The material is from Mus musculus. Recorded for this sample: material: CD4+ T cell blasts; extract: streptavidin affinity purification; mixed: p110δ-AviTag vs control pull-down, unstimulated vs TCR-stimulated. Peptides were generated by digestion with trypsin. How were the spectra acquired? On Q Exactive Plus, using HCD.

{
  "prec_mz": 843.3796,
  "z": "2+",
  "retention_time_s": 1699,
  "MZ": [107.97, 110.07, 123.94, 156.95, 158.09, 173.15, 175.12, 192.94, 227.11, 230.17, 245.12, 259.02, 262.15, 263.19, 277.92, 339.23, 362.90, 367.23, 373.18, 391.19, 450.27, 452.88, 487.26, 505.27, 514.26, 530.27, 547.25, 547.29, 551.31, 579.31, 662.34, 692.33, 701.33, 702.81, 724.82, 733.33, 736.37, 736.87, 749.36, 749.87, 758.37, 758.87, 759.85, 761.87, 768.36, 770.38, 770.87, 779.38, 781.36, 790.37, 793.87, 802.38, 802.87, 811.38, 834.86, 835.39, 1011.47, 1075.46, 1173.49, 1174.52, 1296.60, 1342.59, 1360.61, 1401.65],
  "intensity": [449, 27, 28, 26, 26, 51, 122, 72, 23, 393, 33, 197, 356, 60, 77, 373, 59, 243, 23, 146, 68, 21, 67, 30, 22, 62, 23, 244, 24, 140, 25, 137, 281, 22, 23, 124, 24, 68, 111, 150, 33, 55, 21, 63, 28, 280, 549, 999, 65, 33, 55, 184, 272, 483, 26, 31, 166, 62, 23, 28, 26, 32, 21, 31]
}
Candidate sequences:
1. [+229.1629]-HM[+15.9949]EM[+15.9949]YADRESR, probability 99%
Modifications: a TMT 6/10/11-plex tag on the N-terminus, oxidation on M2 and oxidation on M4 | Formula: C65[13C]4H109N20[15N]O24S2 | Calculated mass: 1684.7500 Da | Matched intensity: 35% | Cleavages seen: 6 of 10 | From protein: Acetyl-CoA carboxylase 1 (Acaca, Q5SWU9) | Neutral mass: 1684.745 Da
Fragment annotation: 110.07 immonium H, 158.09 y1-NH3, 175.12 y1, 230.17 whole tag, 245.12 y2-NH3, 262.15 y2, 339.23 a1, 367.23 b1, 373.18 y3-H2O, 391.19 y3, 450.27 b2-CH4SO, 514.26 b2, 530.27 y4-NH3, 547.29 y4, 579.31 b3-CH4SO, 811.38 p-CH4SO++, 834.86 p-NH3++, 1360.61 b9-CH4SO